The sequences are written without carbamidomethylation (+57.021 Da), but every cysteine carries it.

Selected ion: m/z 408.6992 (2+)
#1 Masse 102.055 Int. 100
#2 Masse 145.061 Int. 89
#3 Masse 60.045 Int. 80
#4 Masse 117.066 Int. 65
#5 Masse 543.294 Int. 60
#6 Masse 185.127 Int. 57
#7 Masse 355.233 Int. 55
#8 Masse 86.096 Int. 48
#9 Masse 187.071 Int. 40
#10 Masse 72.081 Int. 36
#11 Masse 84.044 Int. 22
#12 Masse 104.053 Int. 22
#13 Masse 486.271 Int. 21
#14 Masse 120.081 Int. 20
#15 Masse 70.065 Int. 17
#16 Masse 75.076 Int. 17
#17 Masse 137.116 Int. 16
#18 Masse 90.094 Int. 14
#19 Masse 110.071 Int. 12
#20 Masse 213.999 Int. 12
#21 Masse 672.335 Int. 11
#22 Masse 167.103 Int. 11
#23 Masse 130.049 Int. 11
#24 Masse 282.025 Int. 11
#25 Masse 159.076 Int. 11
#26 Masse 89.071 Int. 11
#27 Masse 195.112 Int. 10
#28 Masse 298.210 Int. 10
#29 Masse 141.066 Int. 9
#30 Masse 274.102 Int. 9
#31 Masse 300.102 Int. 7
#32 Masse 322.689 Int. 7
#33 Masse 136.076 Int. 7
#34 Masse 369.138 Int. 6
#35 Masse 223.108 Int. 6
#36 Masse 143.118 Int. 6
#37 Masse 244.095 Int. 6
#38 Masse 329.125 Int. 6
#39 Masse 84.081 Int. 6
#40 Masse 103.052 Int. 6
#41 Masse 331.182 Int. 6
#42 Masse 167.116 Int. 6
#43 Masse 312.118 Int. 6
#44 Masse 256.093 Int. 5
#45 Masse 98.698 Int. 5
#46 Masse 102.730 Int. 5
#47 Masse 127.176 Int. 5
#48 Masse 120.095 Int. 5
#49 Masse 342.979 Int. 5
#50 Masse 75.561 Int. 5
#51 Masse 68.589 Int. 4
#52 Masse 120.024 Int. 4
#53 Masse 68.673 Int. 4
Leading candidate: SGEGMGIR[Label:13C(6)15N(4)]
P(correct): 99%
Explained intensity: 69%
From protein: Pyruvate carboxylase, mitochondrial (PC, P11498)
Taxon: Homo sapiens
Stretches of unproven order: S1-G2
Peak assignments:
- E immonium, 102.06
- b2, 145.06
- a1, 60.05
- a2, 117.07
- y5, 543.29
- y1, 185.13
- y3, 355.23
- L/I immonium, 86.10
- internal-GE, 187.07
- E-H2O immonium, 84.04
- M immonium, 104.05
- y4, 486.27
- y6, 672.34
- internal-GE-CO, 159.08
- y2, 298.21
- b3, 274.10
- y1-H2O, 167.12
- b3-H2O, 256.09

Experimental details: The sample material stems from Homo sapiens. The sample: strain: HEK293; material: cells; extract: streptavidin pulldown; silac mix: light naive cells vs heavy SBP-tagged eIF4A1-expressing cells. Cleavage enzyme: trypsin. The instrument used was Q Exactive.